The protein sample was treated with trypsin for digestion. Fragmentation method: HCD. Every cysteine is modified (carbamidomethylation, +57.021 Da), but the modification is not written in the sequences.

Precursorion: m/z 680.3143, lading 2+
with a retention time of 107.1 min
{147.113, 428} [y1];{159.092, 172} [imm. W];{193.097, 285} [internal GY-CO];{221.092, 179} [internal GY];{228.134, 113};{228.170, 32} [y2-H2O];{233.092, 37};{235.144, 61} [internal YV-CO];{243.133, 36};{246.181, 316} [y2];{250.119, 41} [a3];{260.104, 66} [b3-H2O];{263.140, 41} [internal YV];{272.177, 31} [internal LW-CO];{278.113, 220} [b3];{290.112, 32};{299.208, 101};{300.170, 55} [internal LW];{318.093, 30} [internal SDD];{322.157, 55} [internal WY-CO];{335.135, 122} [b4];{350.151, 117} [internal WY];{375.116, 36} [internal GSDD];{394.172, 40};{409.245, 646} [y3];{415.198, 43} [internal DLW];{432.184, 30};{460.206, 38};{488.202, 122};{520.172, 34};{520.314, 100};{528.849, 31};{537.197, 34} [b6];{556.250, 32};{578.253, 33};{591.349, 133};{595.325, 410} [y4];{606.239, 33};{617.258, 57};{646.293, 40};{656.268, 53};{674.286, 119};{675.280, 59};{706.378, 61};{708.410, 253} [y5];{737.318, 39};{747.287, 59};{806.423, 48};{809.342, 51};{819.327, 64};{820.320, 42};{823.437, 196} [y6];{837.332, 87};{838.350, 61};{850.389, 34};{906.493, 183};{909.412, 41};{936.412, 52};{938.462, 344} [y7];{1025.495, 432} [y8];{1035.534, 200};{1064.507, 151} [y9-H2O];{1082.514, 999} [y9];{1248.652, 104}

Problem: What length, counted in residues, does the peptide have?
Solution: It contains 12 residues.

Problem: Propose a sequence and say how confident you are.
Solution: GGYGSDDLWYVK
P(correct): 99%